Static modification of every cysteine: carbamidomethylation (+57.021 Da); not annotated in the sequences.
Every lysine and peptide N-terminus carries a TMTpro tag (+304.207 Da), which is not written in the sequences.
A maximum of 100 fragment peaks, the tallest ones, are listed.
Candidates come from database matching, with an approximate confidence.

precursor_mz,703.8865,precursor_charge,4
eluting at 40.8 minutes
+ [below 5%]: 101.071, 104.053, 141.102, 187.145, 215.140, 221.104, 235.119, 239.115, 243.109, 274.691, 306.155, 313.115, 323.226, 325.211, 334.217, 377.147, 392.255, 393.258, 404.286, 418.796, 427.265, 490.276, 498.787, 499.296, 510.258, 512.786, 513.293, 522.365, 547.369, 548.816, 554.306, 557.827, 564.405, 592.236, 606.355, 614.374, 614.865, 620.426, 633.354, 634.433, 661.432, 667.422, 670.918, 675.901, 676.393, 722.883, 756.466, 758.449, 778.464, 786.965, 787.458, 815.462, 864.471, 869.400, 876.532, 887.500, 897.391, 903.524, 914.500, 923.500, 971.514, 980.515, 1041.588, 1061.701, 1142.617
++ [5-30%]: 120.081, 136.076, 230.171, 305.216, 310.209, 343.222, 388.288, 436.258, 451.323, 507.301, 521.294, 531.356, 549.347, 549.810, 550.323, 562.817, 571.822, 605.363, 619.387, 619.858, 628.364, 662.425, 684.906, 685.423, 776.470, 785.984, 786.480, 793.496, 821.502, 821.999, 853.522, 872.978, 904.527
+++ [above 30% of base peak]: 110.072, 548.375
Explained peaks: 101.071 is imm Q, 104.053 is imm M, 110.072 is imm H, 120.081 is imm F, 187.145 is internal TL-CO, 215.140 is internal TL, 221.104 is internal HT-H2O, 235.119 is internal HP, 239.115 is internal HT, 243.109 is internal NQ, 274.691 is y2++, 305.216 is cleaved tag, 306.155 is internal PAH, 343.222 is y3++, 377.147 is internal FGGD, 427.265 is y5++, 436.258 is b1, 451.323 is y1, 512.786 is b6-NH3++, 521.294 is b6++, 531.356 is y2-NH3, 548.375 is y2, 549.347 is b2, 562.817 is b7-H2O++, 571.822 is b7++, 619.858 is b8-NH3++, 628.364 is b8++, 634.433 is a3, 662.425 is b3, 667.422 is y3-H2O, 675.901 is b9-H2O++, 676.393 is b9-NH3++, 684.906 is b9++, 722.883 is y11++, 756.466 is y4, 758.449 is b10++, 776.470 is b4, 815.462 is b12++, 853.522 is y5, 864.471 is b13-NH3++, 872.978 is b13++, 876.532 is a5, 887.500 is b5-NH3, 904.527 is b5, 914.500 is b14-H2O++, 923.500 is b14++, 971.514 is b15-H2O++, 980.515 is b15++, 1041.588 is b6
Candidate: MLINQHTLLFGGDTNPAHPK
Est. probability: 90%
Other contenders: -
Chemical formula: C114[13C]14H204N30[15N]4O34S | Calculated monoisotopic mass: 2811.5351 Da | Share of listed intensity explained: 71% | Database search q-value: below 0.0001 | Observed mass: 2811.517 Da | Stretches of unproven order: none

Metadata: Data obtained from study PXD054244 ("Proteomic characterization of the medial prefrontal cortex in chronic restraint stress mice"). The biological source of the sample is Mus musculus. Recorded for this sample: material: medial prefrontal cortex. Enzymatic digestion was performed using trypsin. For these measurements the instrument was Orbitrap Fusion Lumos.